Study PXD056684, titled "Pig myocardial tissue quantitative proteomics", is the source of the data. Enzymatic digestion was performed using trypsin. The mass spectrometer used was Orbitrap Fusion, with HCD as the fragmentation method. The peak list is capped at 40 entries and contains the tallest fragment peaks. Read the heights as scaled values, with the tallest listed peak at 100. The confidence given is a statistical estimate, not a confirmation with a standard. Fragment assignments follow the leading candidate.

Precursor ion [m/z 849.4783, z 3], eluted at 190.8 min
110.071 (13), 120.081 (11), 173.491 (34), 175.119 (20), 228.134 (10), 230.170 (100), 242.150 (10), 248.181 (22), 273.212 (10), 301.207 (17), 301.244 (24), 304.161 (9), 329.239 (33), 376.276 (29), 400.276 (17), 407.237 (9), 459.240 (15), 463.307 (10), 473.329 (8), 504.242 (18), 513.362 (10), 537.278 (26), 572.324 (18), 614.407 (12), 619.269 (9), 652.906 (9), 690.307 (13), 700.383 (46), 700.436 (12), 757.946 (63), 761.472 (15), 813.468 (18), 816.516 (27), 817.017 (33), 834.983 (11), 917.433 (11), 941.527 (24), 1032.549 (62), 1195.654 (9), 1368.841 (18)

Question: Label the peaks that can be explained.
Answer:
  175.119 y1
  537.278 y4
  1032.549 y9
  301.207 b1
  400.276 b2
  513.362 b3
  614.407 b4
  700.436 b9^2
  757.946 b10^2
  834.983 b12^2
  273.212 a1
  120.081 immonium F
  230.170 whole tag

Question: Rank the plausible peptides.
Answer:
1) [TMT6plex]-AVLTVVK[TMT6plex]DDDPGILDQFSR - 0.99

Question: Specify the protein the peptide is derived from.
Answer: PALM2-AKAP2 fusion (PALM2AKAP2, A0A8D0S1X6), residues 910 to 928; number of other genes with the same peptide: 39.

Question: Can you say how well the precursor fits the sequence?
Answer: The calculated m/z comes out at 849.4792, for an error of -1.1 ppm.

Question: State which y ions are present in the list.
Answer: y1, y4 and y9.

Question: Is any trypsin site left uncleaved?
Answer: Cleavage was missed after K7, for a total of 1.